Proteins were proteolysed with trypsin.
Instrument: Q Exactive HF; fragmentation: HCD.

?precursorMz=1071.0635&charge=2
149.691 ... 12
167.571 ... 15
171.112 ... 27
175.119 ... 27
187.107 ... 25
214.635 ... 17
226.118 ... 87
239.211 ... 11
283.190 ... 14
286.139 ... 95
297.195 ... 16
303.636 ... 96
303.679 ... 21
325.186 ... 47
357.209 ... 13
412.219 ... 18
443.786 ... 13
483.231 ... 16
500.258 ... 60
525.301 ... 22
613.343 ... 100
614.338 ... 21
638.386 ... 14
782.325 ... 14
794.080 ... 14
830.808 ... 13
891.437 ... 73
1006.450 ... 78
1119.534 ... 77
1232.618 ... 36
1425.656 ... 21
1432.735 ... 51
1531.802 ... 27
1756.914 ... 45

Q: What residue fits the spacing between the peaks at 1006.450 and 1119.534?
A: Observed difference: 113.084. Matching residue: leucine or isoleucine (L/I). Residue mass: 113.084.

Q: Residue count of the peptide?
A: Its length is 19 residues.

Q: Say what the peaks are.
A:
* 175.119 = y1
* 500.258 = y4
* 613.343 = y5
* 891.437 = y7
* 1006.450 = y8
* 1119.534 = y9
* 1232.618 = y10
* 1432.735 = y12
* 1531.802 = y13
* 1756.914 = y15
* 171.112 = b2
* 286.139 = b3
* 483.231 = y4-NH3
* 187.107 = int(VS)
* 226.118 = int(PQ)
* 325.186 = int(VPQ)
* 412.219 = int(PQVS)
* 525.301 = int(PQVSL)
* 638.386 = int(PQVSLI)

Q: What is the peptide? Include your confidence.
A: GLDVPQVSLIIN(deam)YDLPNNR, probability 99%